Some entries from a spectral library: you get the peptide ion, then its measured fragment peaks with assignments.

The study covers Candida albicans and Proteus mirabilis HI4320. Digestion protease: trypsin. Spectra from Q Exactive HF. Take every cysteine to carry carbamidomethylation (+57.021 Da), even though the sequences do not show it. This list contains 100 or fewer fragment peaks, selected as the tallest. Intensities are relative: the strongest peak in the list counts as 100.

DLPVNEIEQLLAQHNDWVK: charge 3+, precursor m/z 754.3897
120.081 = 28% | 129.066 = 5% | 129.102 = 16% y(1)-H2O | 130.065 = 9% | 130.086 = 17% y(1)-NH3 | 136.075 = 5% | 138.091 = 5% | 141.102 = 10% |
143.081 = 7% | 147.113 = 28% y(1) | 156.101 = 9% | 157.133 = 5% | 159.091 = 18% W immonium | 169.133 = 81% | 183.112 = 13% | 185.128 = 5% |
197.128 = 30% | 201.088 = 5% | 201.123 = 100% a(2) | 211.144 = 6% | 214.119 = 8% | 215.138 = 9% | 216.097 = 11% | 217.133 = 9% |
226.082 = 7% | 229.117 = 14% b(2) | 230.114 = 5% | 231.114 = 4% | 240.097 = 6% | 243.133 = 23% | 244.092 = 32% | 245.129 = 8% |
246.180 = 8% y(2) | 252.108 = 4% | 256.165 = 10% | 258.107 = 10% | 260.197 = 4% | 272.124 = 5% | 298.138 = 5% | 302.836 = 4% |
311.171 = 22% internal PVN | 312.156 = 6% | 314.170 = 8% | 326.166 = 4% b(3) | 339.164 = 4% internal NEI-H2O | 340.151 = 4% | 343.159 = 16% internal VNE | 353.182 = 5% internal IEQ-H2O |
354.166 = 5% | 357.175 = 17% internal NEI | 358.216 = 5% | 367.135 = 8% internal HND | 371.194 = 10% internal IEQ | 374.168 = 5% | 388.254 = 6% | 412.219 = 8% |
423.187 = 4% | 432.261 = 12% y(3) | 440.213 = 35% internal PVNE | 456.244 = 4% | 478.166 = 4% | 486.215 = 4% internal NEIE | 487.249 = 5% | 489.302 = 10% |
547.285 = 4% y(4) | 553.298 = 12% internal PVNEI | 566.230 = 8% | 633.359 = 19% | 652.285 = 5% | 661.329 = 11% y(5) | 675.398 = 6% | 676.405 = 6% |
679.311 = 6% | 682.338 = 7% internal PVNEIE | 699.355 = 5% | 727.355 = 5% | 752.304 = 7% | 790.424 = 8% | 791.427 = 10% | 792.411 = 5% b(14)-NH3++ |
798.384 = 20% y(6) | 810.401 = 11% | 819.431 = 7% | 851.369 = 5% | 903.511 = 5% | 904.508 = 10% | 909.419 = 8% y(7)-NH3 | 923.477 = 5% |
926.445 = 7% y(7) | 997.486 = 22% y(8) | 1051.572 = 8% | 1064.559 = 5% y(18)-H2O++ | 1110.568 = 16% y(9) | 1111.558 = 12% | 1122.604 = 8% | 1223.641 = 7% y(10) |
1252.642 = 4% | 1334.660 = 5% y(11)-NH3 | 1480.744 = 5% y(12) | 1481.738 = 5% y(12) isotope
Confidence: firm

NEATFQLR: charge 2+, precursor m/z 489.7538
120.081 = 78% F immonium | 127.087 = 11% | 129.066 = 16% | 129.102 = 100% | 130.086 = 70% | 136.075 = 65% | 139.050 = 7% | 143.118 = 15% |
145.097 = 10% | 147.112 = 90% | 153.066 = 14% | 155.081 = 24% | 157.060 = 27% | 157.097 = 12% | 158.091 = 31% y(1)-NH3 | 159.076 = 8% |
165.102 = 11% | 167.094 = 7% | 169.134 = 9% | 171.076 = 31% | 173.092 = 14% | 173.128 = 16% | 175.118 = 94% y(1) | 181.061 = 21% |
183.077 = 8% | 183.150 = 9% | 185.055 = 19% | 185.165 = 13% | 186.125 = 8% | 187.108 = 12% | 197.128 = 16% | 198.087 = 12% |
199.071 = 46% | 199.108 = 8% | 199.181 = 56% | 201.123 = 21% | 204.134 = 42% | 209.055 = 9% | 209.103 = 12% | 213.160 = 10% |
215.103 = 8% | 215.139 = 8% | 216.097 = 67% a(2) | 221.128 = 12% | 226.082 = 36% b(2)-H2O | 227.066 = 21% b(2)-NH3 | 227.175 = 12% | 229.117 = 10% |
233.132 = 11% | 243.109 = 10% | 244.092 = 38% b(2) | 246.182 = 11% | 249.124 = 7% | 251.106 = 8% | 256.093 = 20% | 263.068 = 11% |
271.176 = 16% y(2)-NH3 | 275.172 = 33% | 276.133 = 18% | 278.153 = 21% | 281.076 = 11% | 288.202 = 33% y(2) | 294.109 = 8% | 296.126 = 8% |
298.104 = 9% b(3)-NH3 | 302.151 = 7% | 308.166 = 9% | 315.131 = 9% b(3) | 322.102 = 8% | 324.129 = 10% | 332.193 = 12% | 344.148 = 12% |
357.251 = 11% | 373.168 = 9% | 377.179 = 11% internal TFQ | 381.224 = 8% | 382.208 = 8% | 388.253 = 16% | 399.234 = 14% y(3)-NH3 | 416.262 = 45% y(3) |
442.275 = 8% | 455.177 = 12% | 478.201 = 10% | 484.165 = 16% | 503.282 = 25% | 537.192 = 9% | 545.330 = 18% | 546.305 = 10% y(4)-NH3 |
563.328 = 57% y(4) | 616.363 = 8% | 639.306 = 8% | 664.376 = 87% y(5) | 693.267 = 7% | 699.383 = 10% | 717.410 = 8% y(6)-H2O | 731.393 = 13% |
735.414 = 100% y(6) | 735.554 = 11% | 752.385 = 16% | 874.439 = 22%
Confidence: firm

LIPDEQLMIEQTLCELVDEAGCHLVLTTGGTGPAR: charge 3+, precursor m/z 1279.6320
120.081 = 20% | 129.102 = 13% | 136.076 = 16% | 147.112 = 5% | 159.092 = 10% | 169.097 = 8% | 169.133 = 6% | 175.120 = 19% y(1) |
183.149 = 6% | 185.092 = 14% | 197.128 = 9% | 199.181 = 37% a(2) | 211.144 = 9% | 213.087 = 49% | 214.155 = 6% | 215.138 = 8% |
217.135 = 6% | 227.175 = 13% b(2) | 230.114 = 7% | 240.097 = 7% internal EAG-H2O | 242.150 = 12% | 243.133 = 8% | 245.076 = 8% | 245.131 = 6% |
251.150 = 6% | 258.108 = 10% internal EAG | 272.125 = 5% | 284.124 = 9% | 290.081 = 8% | 302.816 = 9% | 312.177 = 7% | 314.134 = 9% |
324.228 = 8% b(3) | 325.185 = 8% | 326.171 = 8% internal IPD | 341.146 = 13% internal EQT-H2O | 342.129 = 63% internal PDE | 343.206 = 9% y(3) | 353.181 = 9% internal EQL-H2O | 359.156 = 27% internal EQT |
371.192 = 14% internal EQL | 373.137 = 15% internal DEQ | 373.190 = 9% internal QLM | 400.231 = 15% y(4) | 403.164 = 14% internal LCE | 442.191 = 8% | 452.176 = 11% | 454.227 = 6% |
455.218 = 6% | 470.188 = 100% internal PDEQ | 472.243 = 10% internal IEQT | 486.212 = 8% | 502.234 = 8% internal EQLM | 504.215 = 6% internal TLCE | 538.249 = 8% | 555.276 = 31% |
558.296 = 7% y(6) | 565.258 = 9% | 566.245 = 11% | 583.271 = 68% internal PDEQL | 603.274 = 8% | 615.326 = 22% y(7) | 617.261 = 6% | 621.295 = 6% |
638.315 = 25% | 686.319 = 7% | 696.330 = 12% | 697.300 = 6% | 714.314 = 47% internal PDEQLM | 716.366 = 30% y(8) | 799.404 = 9% y(9)-H2O | 810.374 = 9% |
817.416 = 51% y(9) | 827.400 = 30% | 930.500 = 70% y(10) | 932.494 = 7% | 940.475 = 6% b(8) | 956.452 = 13% | 1029.571 = 48% y(11) | 1142.657 = 25% y(12) |
1143.641 = 13% | 1214.590 = 5% | 1264.583 = 6% | 1439.711 = 5% | 1449.206 = 6% y(27)++ | 1449.669 = 6% | 1496.758 = 22% y(15) | 1515.715 = 9% |
1516.180 = 6% | 1567.805 = 18% y(16) | 1568.779 = 13% | 1696.824 = 11% y(17) | 1697.825 = 13% y(17) isotope | 1811.853 = 20% y(18) | 1812.883 = 20% | 1813.830 = 10% |
1910.927 = 10% y(19) | 2024.024 = 6% y(20) | 2024.988 = 7% | 2314.093 = 7%
Confidence: good
Other contenders: LIPDEQMLIEQTLCELVDEAGCHLVLTTGGTGPAR (speculative)

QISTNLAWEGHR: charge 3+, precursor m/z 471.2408
120.080 = 42% | 129.066 = 53% | 129.102 = 22% | 130.065 = 39% | 130.086 = 10% | 132.080 = 33% | 136.075 = 20% | 141.102 = 11% |
143.081 = 7% | 147.113 = 21% | 153.065 = 7% | 155.118 = 9% | 157.108 = 7% y(1)-H2O | 158.092 = 21% y(1)-NH3 | 159.091 = 100% W immonium | 169.133 = 18% |
170.060 = 33% | 171.076 = 21% | 175.118 = 82% y(1) | 181.060 = 10% | 182.945 = 7% | 183.112 = 20% internal IS-H2O | 187.086 = 18% | 194.444 = 7% |
195.086 = 16% internal GH | 196.144 = 33% | 197.129 = 79% | 200.138 = 29% internal NL-CO | 201.123 = 19% internal IS | 214.154 = 30% a(2) | 216.098 = 19% internal TN | 218.781 = 10% |
224.139 = 18% b(2)-H2O | 225.122 = 10% b(2)-NH3 | 228.134 = 12% internal NL | 244.164 = 14% | 252.145 = 12% | 254.149 = 10% | 272.169 = 17% | 278.123 = 12% |
285.116 = 9% internal STN-H2O | 288.201 = 10% | 303.128 = 10% internal STN | 312.177 = 11% y(2) | 352.173 = 11% y(3)-NH3 | 369.198 = 78% y(3) | 450.454 = 8% | 480.233 = 13% y(4)-H2O |
498.243 = 68% y(4) | 508.246 = 8% | 526.261 = 38% b(5)-H2O | 600.339 = 17% | 617.283 = 9% | 639.335 = 11% b(6)-H2O | 640.336 = 15% b(6)-NH3 | 684.317 = 83% y(5) |
684.550 = 8% | 714.343 = 8% | 755.358 = 58% y(6) | 868.428 = 12% y(7) | 981.858 = 10%
Confidence: firm